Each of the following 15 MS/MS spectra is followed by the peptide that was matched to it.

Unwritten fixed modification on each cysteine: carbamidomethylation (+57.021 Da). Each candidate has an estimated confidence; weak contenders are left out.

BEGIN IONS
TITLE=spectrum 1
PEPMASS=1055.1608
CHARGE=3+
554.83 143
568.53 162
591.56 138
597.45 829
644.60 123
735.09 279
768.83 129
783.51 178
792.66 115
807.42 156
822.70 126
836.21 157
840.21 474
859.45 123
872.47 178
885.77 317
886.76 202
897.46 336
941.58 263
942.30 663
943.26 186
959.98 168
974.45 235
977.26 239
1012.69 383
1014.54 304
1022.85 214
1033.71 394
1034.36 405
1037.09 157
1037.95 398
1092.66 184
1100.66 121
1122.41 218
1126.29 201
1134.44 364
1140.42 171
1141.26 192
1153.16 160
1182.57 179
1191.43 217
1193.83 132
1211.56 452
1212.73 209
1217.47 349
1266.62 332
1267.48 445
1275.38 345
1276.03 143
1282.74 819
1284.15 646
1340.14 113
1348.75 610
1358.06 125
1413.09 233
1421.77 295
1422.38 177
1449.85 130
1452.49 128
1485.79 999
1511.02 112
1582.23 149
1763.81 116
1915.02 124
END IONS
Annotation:
597.45  y(4)
783.51  y(6)
897.46  y(7)
1140.42  y(9)
1211.56  y(10)
1282.74  y(11)
840.21  y(14)^2+
1485.79  b(13)
941.58  b(16)^2+
977.26  b(17)^2+
1012.69  b(18)^2+
1134.44  b(20)^2+
1191.43  b(21)^2+
1284.15  b(23)^2+
1421.77  b(25)^2+
735.09  y(12)^2+ or b(13)-NH3^2+
1275.38  b(23)-H2O^2+ or y(21)^2+
1212.73  y(10) iso1
Potential peptides:
#1 GLESQVLDKEEEQPLWAANENSVQM(ox)M(ox)R (confidence 90%)
Formula: C132H211N37O49S2 | Theoretical neutral mass: 3162.4598 Da | Explained intensity: 43% | Organism: Homo sapiens | Measured neutral mass: 3162.461 Da

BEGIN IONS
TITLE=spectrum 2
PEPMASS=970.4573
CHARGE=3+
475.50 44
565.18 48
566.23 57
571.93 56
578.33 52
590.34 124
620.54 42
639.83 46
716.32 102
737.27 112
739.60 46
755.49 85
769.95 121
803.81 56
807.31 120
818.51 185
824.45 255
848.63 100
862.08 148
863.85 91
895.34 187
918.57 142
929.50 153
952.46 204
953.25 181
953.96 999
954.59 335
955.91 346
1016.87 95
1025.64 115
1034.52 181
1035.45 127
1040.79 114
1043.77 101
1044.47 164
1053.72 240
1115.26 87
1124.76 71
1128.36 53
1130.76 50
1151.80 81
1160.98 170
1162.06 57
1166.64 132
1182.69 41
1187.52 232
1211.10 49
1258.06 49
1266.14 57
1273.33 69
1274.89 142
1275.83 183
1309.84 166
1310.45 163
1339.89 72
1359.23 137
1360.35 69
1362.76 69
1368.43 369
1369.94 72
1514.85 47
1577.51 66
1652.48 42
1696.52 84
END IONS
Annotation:
475.50  y(4)
590.34  y(5)
737.27  y(6)
824.45  y(7)
895.34  y(8)
1053.72  y(10)
1166.64  y(11)
769.95  y(15)^2+
818.51  y(16)^2+
862.08  y(17)^2+
739.60  b(7)
1040.79  b(10)
1187.52  b(11)
1043.77  b(21)^2+
1160.98  b(23)^2+
1368.43  b(27)^2+
1151.80  b(23)-H2O^2+
1266.14  b(25)-H2O^2+
1309.84  b(26)-H2O^2+
1359.23  b(27)-H2O^2+
955.91  b(19)-H2O^2+ or b(19)-NH3^2+
1274.89  b(12) or b(25)^2+
Potential peptides:
#1 GHTDNITSLTFSPDSGLIASASM(ox)DNSVR (confidence 99%)
Formula: C120H193N35O47S | Theoretical neutral mass: 2908.3509 Da | Explained intensity: 42% | Organism: Homo sapiens | Measured neutral mass: 2908.350 Da

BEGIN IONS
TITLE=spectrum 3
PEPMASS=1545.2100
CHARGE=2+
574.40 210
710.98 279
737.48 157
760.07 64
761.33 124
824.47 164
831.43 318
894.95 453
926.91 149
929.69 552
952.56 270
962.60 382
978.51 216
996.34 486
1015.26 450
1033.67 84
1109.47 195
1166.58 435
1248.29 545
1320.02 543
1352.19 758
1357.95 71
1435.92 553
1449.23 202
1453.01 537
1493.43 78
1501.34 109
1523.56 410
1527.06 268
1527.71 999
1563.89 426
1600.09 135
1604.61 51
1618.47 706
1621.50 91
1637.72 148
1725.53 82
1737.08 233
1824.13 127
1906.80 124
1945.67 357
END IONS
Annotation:
737.48  y(7)
824.47  y(8)
996.34  y(10)
1109.47  y(11)
962.60  y(19)^2+
1523.56  b(14)
1906.80  y(19)-NH3
760.07  b(7)-H2O
761.33  b(7)-NH3
952.56  a(9)
1166.58  y(12) or b(11)
Potential peptides:
#1 DVSSFLETTADVEEITGEGLTASGSGDVM(ox)R (confidence 90%)
Formula: C127H205N33O54S | Theoretical neutral mass: 3088.4030 Da | Explained intensity: 22% | Organism: Homo sapiens | Measured neutral mass: 3088.405 Da

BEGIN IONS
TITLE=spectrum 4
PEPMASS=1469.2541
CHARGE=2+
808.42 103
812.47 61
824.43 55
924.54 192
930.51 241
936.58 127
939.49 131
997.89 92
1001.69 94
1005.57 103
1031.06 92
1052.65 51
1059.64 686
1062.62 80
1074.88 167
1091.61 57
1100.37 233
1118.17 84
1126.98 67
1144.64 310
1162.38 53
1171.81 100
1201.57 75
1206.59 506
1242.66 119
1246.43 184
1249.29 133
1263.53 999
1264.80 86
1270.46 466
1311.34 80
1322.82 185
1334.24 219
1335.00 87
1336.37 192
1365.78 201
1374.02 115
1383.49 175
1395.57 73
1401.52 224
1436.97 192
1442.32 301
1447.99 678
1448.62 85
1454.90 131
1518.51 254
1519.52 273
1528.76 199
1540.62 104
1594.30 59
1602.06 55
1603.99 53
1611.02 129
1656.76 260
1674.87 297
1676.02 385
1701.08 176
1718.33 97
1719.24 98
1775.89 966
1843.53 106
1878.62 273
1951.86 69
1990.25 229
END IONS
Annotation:
1059.64  y(9)
1206.59  y(10)
1263.53  y(11)
1447.99  y(13)
1518.51  y(14)
1775.89  y(17)
1990.25  y(19)
1162.38  b(11)
1603.99  b(16)
1674.87  b(17)
930.51  b(9)-H2O
1144.64  b(11)-H2O
1201.57  b(12)-H2O
1656.76  b(17)-H2O
1519.52  y(14) iso1
Potential peptides:
#1 TM(ox)PLTSTSLTIGSLALAGM(ox)PFLTGFYSK (confidence 90%)
Formula: C133H213N29O41S2 | Theoretical neutral mass: 2936.4915 Da | Explained intensity: 46% | Organism: Homo sapiens | Measured neutral mass: 2936.494 Da

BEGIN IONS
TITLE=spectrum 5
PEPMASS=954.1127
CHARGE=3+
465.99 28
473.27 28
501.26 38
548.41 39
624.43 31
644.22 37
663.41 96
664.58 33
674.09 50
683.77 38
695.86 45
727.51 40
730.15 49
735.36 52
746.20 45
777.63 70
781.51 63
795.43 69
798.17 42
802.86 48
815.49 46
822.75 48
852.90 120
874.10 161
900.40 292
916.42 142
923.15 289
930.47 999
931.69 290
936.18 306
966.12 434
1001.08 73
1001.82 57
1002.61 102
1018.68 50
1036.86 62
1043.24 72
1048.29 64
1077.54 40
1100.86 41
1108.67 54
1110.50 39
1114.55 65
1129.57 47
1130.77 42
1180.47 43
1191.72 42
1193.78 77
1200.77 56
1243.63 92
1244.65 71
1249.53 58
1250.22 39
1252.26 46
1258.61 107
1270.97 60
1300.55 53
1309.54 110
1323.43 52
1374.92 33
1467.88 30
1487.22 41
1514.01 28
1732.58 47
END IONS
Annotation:
930.47  y(9)
501.26  y(10)^2+
1114.55  y(11)
1243.63  y(12)
1048.29  b(9)
874.10  b(15)^2+
966.12  b(17)^2+
1258.61  b(23)^2+
916.42  b(8)-NH3
1309.54  b(24)^2+ or y(24)^2+
1244.65  y(12) iso1
Potential peptides:
#1 ENSESKEEDVEIDIELAPGDQTSTPK (confidence 90%)
Formula: C118H190N30O52 | Theoretical neutral mass: 2859.3145 Da | Explained intensity: 38% | Organism: Homo sapiens | Measured neutral mass: 2859.316 Da

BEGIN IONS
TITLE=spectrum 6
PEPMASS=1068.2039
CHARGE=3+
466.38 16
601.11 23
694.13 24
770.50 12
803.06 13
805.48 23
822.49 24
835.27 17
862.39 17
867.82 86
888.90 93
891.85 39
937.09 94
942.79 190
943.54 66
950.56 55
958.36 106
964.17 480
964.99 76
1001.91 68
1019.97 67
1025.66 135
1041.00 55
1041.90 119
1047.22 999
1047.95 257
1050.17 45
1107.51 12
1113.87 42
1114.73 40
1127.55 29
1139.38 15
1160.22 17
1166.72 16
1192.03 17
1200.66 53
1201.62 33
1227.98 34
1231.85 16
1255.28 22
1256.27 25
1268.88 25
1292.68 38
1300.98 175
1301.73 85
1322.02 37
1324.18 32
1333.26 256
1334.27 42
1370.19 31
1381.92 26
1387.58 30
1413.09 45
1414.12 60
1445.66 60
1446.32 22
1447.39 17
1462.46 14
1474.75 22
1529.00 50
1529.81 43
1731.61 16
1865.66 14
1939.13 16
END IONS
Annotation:
822.49  y(7)
950.56  y(8)
1200.66  y(10)
601.11  y(10)^2+
1113.87  y(20)^2+
888.90  y(24)^3+
964.17  y(26)^3+
1255.28  b(23)^2+
1529.00  b(28)^2+
805.48  y(7)-NH3
943.54  b(18)-H2O^2+
1201.62  y(10) iso1
Potential peptides:
#1 LSIPKPNLNSTGVNM(ox)M(ox)SSVHLQQNNYGVK (confidence 90%)
Formula: C136H224N40O45S2 | Theoretical neutral mass: 3201.5911 Da | Explained intensity: 20% | Organism: Homo sapiens | Measured neutral mass: 3201.590 Da

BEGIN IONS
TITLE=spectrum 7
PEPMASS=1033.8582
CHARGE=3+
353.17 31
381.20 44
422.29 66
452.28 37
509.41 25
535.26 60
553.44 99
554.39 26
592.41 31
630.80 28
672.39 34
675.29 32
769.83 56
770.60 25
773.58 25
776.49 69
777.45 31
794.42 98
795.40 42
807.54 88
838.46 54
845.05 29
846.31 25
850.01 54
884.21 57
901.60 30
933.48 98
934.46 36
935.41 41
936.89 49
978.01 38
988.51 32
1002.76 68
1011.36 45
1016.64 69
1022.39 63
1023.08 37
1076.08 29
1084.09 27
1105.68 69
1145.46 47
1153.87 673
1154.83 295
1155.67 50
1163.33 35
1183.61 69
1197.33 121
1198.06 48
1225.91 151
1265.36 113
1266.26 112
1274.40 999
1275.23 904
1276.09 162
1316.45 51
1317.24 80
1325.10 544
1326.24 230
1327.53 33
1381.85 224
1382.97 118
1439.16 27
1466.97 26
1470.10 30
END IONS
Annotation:
672.39  y(6)
846.31  y(8)
933.48  y(9)
1183.61  y(11)
592.41  y(11)^2+
1153.87  y(21)^2+
1197.33  y(22)^2+
1225.91  y(23)^2+
1274.40  y(24)^2+
1325.10  y(25)^2+
452.28  b(5)
553.44  b(6)
794.42  b(9)
988.51  b(11)
1084.09  b(21)^2+
1265.36  y(24)-H2O^2+
535.26  b(6)-H2O
776.49  b(9)-H2O
554.39  b(6) iso1
777.45  b(9)-H2O iso1
795.40  b(9) iso1
934.46  y(9) iso1
Potential peptides:
#1 APGLITPGSPPPAQQNQYVHISSSPQNTGR (confidence 90%)
Formula: C134H211N41O44 | Theoretical neutral mass: 3098.5534 Da | Explained intensity: 49% | Organism: Homo sapiens | Measured neutral mass: 3098.553 Da

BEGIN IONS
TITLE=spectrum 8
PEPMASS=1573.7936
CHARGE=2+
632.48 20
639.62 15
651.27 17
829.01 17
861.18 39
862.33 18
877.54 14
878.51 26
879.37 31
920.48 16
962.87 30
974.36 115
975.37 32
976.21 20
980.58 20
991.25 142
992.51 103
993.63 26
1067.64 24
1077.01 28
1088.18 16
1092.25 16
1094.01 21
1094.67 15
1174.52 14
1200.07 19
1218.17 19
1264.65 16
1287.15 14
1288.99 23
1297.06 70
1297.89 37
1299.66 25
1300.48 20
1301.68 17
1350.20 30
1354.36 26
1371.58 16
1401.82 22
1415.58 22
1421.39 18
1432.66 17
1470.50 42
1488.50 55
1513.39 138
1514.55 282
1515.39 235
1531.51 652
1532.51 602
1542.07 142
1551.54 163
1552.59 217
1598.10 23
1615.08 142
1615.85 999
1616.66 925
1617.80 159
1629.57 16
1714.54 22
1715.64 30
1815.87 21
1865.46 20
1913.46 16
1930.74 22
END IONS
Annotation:
1615.85  y(15)
1714.54  y(16)
1815.87  y(17)
1297.06  y(24)^2+
1354.36  y(25)^2+
991.25  b(8)
1531.51  b(13)
861.18  b(7)-NH3
974.36  b(8)-NH3
1415.58  b(12)-NH3
1513.39  b(13)-H2O
1514.55  b(13)-NH3
862.33  b(7)-NH3 iso1
975.37  b(8)-NH3 iso1
1515.39  b(13)-NH3 iso1
1532.51  b(13) iso1
1616.66  y(15) iso1
Potential peptides:
#1 YFENPQVIPENTVPPPEM(ox)VGM(ox)ITTIAVK (confidence 90%)
Formula: C142H224N32O44S2 | Theoretical neutral mass: 3145.5716 Da | Explained intensity: 70% | Organism: Homo sapiens | Measured neutral mass: 3145.573 Da

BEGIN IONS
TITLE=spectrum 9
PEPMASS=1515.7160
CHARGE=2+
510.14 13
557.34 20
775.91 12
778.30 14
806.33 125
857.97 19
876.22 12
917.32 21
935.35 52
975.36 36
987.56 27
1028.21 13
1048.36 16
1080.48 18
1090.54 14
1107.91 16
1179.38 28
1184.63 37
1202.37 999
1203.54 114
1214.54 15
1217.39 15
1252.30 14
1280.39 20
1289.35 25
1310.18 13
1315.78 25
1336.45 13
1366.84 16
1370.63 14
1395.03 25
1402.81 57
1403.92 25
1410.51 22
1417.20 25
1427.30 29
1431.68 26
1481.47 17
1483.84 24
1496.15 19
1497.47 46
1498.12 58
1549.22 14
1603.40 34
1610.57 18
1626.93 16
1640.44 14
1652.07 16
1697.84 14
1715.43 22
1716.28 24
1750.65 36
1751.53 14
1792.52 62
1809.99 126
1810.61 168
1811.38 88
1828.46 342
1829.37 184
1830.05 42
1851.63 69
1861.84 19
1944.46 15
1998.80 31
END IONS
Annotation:
806.33  y(7)
935.35  y(8)
1202.37  y(11)
1750.65  y(16)
1851.63  y(17)
1998.80  y(18)
1395.03  y(25)^2+
975.36  b(9)
1179.38  b(11)
1427.30  b(13)
1715.43  b(16)
1828.46  b(17)
1410.51  b(13)-NH3
1497.47  b(14)-NH3
1810.61  b(17)-H2O
1203.54  y(11) iso1
1716.28  b(16) iso1
1751.53  y(16) iso1
1829.37  b(17) iso1
Potential peptides:
#1 AAVVLCM(ox)DVGFTM(ox)SNSIPGIESPFEQAK (confidence 99%)
Formula: C131H208N32O44S3 | Theoretical neutral mass: 3029.4184 Da | Explained intensity: 67% | Organism: Homo sapiens | Measured neutral mass: 3029.417 Da

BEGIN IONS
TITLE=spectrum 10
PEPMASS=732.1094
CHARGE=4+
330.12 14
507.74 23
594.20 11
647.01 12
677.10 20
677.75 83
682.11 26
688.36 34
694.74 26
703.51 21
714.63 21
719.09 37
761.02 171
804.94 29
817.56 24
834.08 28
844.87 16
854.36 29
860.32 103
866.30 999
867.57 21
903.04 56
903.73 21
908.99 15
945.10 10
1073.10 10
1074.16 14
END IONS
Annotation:
761.02  y(15)^2+
817.56  y(16)^2+
804.94  y(24)^3+
834.08  y(25)^3+
330.12  b(3)
860.32  y(26)-H2O^3+
866.30  b(18)^2+ or y(26)^3+
Potential peptides:
#1 SNQPSPAVHSSTVIPTGAYGQVAHSM(ox)ASK (confidence 90%)
Formula: C124H197N37O43S | Theoretical neutral mass: 2924.4087 Da | Explained intensity: 73% | Organism: Homo sapiens | Measured neutral mass: 2924.408 Da

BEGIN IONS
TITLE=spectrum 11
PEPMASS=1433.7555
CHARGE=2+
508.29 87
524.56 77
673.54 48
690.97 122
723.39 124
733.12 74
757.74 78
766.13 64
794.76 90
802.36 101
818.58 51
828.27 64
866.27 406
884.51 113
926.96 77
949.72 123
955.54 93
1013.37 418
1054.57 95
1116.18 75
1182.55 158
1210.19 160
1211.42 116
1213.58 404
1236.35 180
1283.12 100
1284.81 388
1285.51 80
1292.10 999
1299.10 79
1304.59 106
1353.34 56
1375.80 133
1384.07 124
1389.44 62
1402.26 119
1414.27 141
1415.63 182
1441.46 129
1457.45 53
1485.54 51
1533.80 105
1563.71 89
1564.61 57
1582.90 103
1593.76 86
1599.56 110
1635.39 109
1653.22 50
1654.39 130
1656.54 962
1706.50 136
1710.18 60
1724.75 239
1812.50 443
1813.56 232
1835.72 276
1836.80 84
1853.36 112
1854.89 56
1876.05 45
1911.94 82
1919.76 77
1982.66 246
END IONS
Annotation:
866.27  y(8)
1013.37  y(9)
1213.58  y(11)
1284.81  y(12)
1599.56  y(15)
1656.54  y(16)
1812.50  y(18)
1911.94  y(19)
1982.66  y(20)
1292.10  y(26)^2+
884.51  b(9)
955.54  b(10)
1054.57  b(11)
1582.90  b(17)
1283.12  y(26)-H2O^2+
1182.55  a(13)
1813.56  y(18) iso1
Potential peptides:
#1 ALVPYAGVLAVGVGDTVASIFGSTM(ox)GEIR (confidence 90%)
Formula: C128H208N32O40S | Theoretical neutral mass: 2865.4946 Da | Explained intensity: 53% | Organism: Homo sapiens | Measured neutral mass: 2865.496 Da

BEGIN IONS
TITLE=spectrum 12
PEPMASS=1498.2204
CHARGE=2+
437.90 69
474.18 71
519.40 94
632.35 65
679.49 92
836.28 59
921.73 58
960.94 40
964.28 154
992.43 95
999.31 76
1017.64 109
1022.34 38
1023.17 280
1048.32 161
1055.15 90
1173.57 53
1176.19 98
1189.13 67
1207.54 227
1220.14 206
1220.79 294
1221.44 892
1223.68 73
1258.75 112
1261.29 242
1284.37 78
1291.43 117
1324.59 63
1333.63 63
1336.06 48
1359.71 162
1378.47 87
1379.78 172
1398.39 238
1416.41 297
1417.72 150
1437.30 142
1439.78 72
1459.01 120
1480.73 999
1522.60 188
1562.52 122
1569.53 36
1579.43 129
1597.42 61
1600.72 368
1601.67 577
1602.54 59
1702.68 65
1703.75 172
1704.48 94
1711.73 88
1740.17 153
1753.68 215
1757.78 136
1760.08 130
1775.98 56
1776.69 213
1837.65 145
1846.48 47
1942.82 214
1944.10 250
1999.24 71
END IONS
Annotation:
474.18  y(4)
632.35  y(6)
1022.34  y(10)
1220.79  y(12)
1416.41  y(14)
1600.72  y(16)
1942.82  y(20)
1207.54  b(14)
1579.43  b(18)
1757.78  b(20)-H2O
Potential peptides:
#1 TTSASTASTTSGPGSTPSPVPTTSTTSAPTTR (confidence 90%)
Formula: C121H203N35O53 | Theoretical neutral mass: 2994.4265 Da | Explained intensity: 18% | Organism: Homo sapiens | Measured neutral mass: 2994.426 Da

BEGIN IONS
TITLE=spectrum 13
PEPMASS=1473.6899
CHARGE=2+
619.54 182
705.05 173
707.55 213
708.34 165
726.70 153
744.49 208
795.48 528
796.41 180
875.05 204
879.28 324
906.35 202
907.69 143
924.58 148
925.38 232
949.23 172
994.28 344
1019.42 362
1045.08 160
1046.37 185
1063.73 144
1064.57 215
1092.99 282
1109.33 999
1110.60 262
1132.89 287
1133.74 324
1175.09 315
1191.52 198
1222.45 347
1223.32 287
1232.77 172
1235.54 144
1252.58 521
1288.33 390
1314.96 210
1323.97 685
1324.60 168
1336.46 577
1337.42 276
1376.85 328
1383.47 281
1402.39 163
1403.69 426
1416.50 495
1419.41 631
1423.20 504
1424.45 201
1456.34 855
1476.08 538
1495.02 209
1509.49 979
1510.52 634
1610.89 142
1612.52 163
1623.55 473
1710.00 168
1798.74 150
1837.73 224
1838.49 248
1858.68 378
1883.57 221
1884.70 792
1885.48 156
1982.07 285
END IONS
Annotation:
795.48  y(7)
994.28  y(9)
1109.33  y(10)
1222.45  y(11)
1509.49  y(14)
1883.57  y(18)
1416.50  y(26)^2+
949.23  b(8)
1324.60  b(12)
1837.73  b(17)
906.35  y(8)-NH3
705.05  b(6)-H2O
1046.37  b(9)-NH3
1419.41  b(13)-H2O
796.41  y(7) iso1
1223.32  y(11) iso1
1510.52  y(14) iso1
Potential peptides:
#1 DGEYEELLNSSSISSLLDAQGFSDLEK (confidence 90%)
Formula: C126H196N30O51 | Theoretical neutral mass: 2945.3666 Da | Explained intensity: 33% | Organism: Homo sapiens | Measured neutral mass: 2945.365 Da

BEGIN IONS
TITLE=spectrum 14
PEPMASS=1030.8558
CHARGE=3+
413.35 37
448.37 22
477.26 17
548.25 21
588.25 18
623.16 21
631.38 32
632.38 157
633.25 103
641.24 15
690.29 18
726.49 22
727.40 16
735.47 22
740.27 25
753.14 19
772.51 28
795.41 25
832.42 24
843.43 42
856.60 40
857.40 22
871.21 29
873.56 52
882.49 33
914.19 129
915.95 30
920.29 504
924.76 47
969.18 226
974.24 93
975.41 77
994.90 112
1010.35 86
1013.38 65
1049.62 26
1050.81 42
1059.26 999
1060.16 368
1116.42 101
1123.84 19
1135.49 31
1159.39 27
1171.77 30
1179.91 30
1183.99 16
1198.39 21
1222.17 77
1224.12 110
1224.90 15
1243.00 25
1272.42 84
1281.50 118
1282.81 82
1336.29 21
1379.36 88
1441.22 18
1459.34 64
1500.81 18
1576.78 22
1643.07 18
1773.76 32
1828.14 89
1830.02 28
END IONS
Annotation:
632.38  y(12)^2+
1010.35  y(19)^2+
1059.26  y(20)^2+
1224.12  y(23)^2+
1281.50  y(24)^2+
1379.36  y(26)^2+
920.29  y(26)^3+
969.18  y(27)^3+
1282.81  b(12)
1828.14  b(17)
1336.29  b(25)^2+
1272.42  y(24)-H2O^2+
413.35  b(4)-H2O
843.43  b(8)-H2O
914.19  y(26)-H2O^3+ or b(17)^2+
Potential peptides:
#1 VSFPVDSELPPNVSVFIPPRDSFSGSGTR (confidence 90%)
Formula: C139H212N36O44 | Theoretical neutral mass: 3089.5458 Da | Explained intensity: 57% | Measured neutral mass: 3089.546 Da

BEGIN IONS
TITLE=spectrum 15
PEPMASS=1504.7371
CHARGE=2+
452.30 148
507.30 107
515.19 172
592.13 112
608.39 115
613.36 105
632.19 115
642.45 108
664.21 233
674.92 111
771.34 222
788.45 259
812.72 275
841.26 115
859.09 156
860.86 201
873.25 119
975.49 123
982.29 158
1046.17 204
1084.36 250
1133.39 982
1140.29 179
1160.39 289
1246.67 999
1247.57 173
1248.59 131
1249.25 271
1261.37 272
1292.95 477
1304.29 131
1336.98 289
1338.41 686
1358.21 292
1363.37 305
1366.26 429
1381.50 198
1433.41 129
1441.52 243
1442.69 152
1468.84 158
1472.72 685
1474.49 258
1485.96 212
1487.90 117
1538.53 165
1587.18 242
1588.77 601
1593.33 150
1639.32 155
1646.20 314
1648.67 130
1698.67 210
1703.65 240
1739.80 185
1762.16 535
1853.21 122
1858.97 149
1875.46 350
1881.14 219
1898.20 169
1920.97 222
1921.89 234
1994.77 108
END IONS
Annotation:
975.49  y(9)
1046.17  y(10)
1133.39  y(11)
1246.67  y(12)
1474.49  y(14)
1920.97  y(18)
1292.95  y(25)^2+
1875.46  b(17)
859.09  b(8)-NH3
1247.57  y(12) iso1
1921.89  y(18) iso1
Potential peptides:
#1 YM(ox)NPAIVAPDAFDIIDLSAGGQLTTDQR (confidence 90%)
Formula: C131H206N34O45S | Theoretical neutral mass: 3007.4597 Da | Explained intensity: 26% | Organism: Homo sapiens | Measured neutral mass: 3007.460 Da

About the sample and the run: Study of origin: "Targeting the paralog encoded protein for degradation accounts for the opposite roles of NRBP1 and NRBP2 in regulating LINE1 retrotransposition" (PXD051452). The sample was taken from Homo sapiens. The enzyme used for digestion was trypsin. Fragments were measured at unit resolution, so match them within 0.5 m/z.